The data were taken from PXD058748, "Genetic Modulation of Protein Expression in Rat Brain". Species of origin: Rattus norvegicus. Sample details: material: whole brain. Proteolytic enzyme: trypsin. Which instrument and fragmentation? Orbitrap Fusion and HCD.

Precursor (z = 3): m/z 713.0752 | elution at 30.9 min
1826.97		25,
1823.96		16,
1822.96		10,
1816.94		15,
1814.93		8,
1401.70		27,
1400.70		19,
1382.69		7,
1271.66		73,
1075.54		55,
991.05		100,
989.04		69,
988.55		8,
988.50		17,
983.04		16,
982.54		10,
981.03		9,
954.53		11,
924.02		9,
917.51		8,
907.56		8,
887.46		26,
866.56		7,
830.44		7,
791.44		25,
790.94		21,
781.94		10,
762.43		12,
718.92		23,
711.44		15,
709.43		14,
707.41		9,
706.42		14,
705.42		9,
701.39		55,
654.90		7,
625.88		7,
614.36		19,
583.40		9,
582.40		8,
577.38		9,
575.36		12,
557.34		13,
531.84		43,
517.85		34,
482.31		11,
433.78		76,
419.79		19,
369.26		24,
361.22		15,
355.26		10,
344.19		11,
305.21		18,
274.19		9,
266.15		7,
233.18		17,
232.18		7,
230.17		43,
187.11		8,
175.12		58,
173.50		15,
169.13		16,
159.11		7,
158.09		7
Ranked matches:
#1 (tmtpro)-K(tmtpro)EPVSTGESGPVSVR (99%)
Modified residues: a TMTpro tag on the N-terminus and a TMTpro tag on K1 | Calculated monoisotopic mass: 2136.2036 Da | Backbone bonds with an ion: 13 of 14 | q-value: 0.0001 | Observed mass: 2136.204 Da
Annotated peaks: 175.12 [y1]; 274.19 [y2]; 361.22 [y3]; 557.34 [y5]; 614.36 [y6]; 701.39 [y7]; 830.44 [y8]; 887.46 [y9]; 988.50 [y10]; 1075.54 [y11]; 1271.66 [y13]; 1400.70 [y14]; 369.26 [b1++]; 866.56 [b2]; 433.78 [b2++]; 482.31 [b3++]; 531.84 [b4++]; 575.36 [b5++]; 625.88 [b6++]; 718.92 [b8++]; 762.43 [b9++]; 790.94 [b10++]; 158.09 [y1-NH3]; 344.19 [y3-NH3]; 1382.69 [y14-H2O]; 781.94 [b10-H2O++]; 707.41 [prec-NH3+++]; 159.11 [internal VS-CO]; 187.11 [internal VS]; 305.21 [intact tag]; 791.44 [b10++ isotope]; 1401.70 [y14 isotope]